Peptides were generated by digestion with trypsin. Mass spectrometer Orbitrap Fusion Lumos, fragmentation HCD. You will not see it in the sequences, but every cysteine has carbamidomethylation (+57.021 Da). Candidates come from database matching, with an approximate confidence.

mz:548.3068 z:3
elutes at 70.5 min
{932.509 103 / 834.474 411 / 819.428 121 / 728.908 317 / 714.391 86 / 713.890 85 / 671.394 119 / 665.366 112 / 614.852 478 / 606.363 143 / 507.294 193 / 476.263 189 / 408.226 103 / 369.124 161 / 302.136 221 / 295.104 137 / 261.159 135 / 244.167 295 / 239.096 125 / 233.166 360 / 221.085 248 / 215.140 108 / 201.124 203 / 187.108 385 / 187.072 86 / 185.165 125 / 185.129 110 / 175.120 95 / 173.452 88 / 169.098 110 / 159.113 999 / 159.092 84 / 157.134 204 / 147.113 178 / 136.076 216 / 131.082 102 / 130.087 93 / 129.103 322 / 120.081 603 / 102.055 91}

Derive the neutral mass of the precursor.
By the relation M = (m/z − 1.00728) × 3, M is 1641.899 Da.

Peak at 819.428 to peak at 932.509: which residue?
The spacing of 113.081 matches leucine or isoleucine (L/I), whose residue mass is 113.084.

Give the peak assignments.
{"y1": 147.113, "y2": 244.167, "y7": 819.428, "y8": 932.509, "y11^2": 614.852, "y12^2": 671.394, "y13^2": 728.908, "b2": 187.108, "b3": 302.136, "y1-H2O": 129.103, "y1-NH3": 130.087, "b2-H2O": 169.098, "a2": 159.113, "internal-IA-CO": 157.134, "internal-IA": 185.129, "internal-LF-CO": 233.166, "internal-LF": 261.159, "E immonium": 102.055, "F immonium": 120.081}

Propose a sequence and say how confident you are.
{"SVDLPAKLFDEIAPK": "99%"}